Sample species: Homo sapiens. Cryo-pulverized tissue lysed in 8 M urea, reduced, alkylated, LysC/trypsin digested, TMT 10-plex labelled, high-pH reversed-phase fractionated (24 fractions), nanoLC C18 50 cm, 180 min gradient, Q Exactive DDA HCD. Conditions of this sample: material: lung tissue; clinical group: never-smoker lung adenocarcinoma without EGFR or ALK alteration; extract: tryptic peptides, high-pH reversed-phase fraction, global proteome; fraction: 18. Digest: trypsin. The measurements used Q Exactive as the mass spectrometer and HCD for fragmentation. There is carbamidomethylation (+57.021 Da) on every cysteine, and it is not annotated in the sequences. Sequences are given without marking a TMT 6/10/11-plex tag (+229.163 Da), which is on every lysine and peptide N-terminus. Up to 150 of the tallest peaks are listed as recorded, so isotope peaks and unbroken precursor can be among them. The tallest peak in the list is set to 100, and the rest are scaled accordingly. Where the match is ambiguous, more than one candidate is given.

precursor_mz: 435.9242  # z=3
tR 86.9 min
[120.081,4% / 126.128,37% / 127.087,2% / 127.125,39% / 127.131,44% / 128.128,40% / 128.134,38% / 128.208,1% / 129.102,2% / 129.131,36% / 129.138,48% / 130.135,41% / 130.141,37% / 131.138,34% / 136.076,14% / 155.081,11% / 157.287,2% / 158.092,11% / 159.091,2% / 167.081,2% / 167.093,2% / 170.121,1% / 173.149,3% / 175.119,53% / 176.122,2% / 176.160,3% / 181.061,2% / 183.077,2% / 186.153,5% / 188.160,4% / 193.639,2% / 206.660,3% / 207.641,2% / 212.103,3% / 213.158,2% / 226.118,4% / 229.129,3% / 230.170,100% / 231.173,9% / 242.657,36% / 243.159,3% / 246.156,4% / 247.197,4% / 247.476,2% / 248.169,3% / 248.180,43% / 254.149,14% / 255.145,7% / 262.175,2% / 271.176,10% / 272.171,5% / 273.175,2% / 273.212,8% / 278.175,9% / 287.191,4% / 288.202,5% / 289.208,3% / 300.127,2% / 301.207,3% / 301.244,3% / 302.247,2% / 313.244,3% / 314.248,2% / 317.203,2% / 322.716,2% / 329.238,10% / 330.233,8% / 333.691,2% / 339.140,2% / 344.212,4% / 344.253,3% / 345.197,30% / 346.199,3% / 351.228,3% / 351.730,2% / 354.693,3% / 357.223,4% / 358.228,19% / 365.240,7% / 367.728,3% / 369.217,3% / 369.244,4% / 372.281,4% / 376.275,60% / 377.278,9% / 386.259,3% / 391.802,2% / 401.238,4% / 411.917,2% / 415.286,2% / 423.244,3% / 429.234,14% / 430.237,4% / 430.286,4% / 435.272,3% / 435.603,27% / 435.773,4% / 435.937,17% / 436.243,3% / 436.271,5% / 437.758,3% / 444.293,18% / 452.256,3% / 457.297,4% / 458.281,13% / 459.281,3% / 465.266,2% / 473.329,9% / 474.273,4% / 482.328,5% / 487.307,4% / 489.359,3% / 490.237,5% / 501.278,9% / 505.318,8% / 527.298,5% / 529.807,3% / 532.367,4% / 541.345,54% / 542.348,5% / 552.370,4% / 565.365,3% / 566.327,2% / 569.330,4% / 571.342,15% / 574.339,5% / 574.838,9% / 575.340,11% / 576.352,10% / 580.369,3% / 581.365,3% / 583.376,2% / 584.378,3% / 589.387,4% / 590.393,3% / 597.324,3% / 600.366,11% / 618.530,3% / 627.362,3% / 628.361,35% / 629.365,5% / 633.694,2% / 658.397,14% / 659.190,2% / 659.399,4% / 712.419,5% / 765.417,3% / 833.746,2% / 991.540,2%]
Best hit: VGAGGGHPGVIR 99%
Error: -0.6 ppm
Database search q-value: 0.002
From protein: Serine/threonine-protein kinase pim-2 (PIM2, Q9P1W9)
Observed mass: 1304.751 Da
Residues whose order the peaks leave open: G9-V10
Explained peaks: 126.128 -> reporter ion | 127.125 -> reporter ion | 127.131 -> reporter ion | 128.128 -> reporter ion | 128.134 -> reporter ion | 129.131 -> reporter ion | 129.138 -> reporter ion | 130.135 -> reporter ion | 130.141 -> reporter ion | 131.138 -> reporter ion | 158.092 -> y1-NH3 | 175.119 -> y1 | 176.122 -> y1 13C | 230.170 -> intact tag | 231.173 -> intact tag 13C | 254.149 -> PGV internal | 271.176 -> y5(2+) | 288.202 -> y2 | 301.244 -> a1 | 329.238 -> b1 | 386.259 -> b2 | 444.293 -> y4 | 457.297 -> b3 | 541.345 -> y5 | 542.348 -> y5 13C | 566.327 -> b11(2+) | 571.342 -> b5 | 600.366 -> a6 | 628.361 -> b6 | 629.365 -> b6 13C | 765.417 -> b7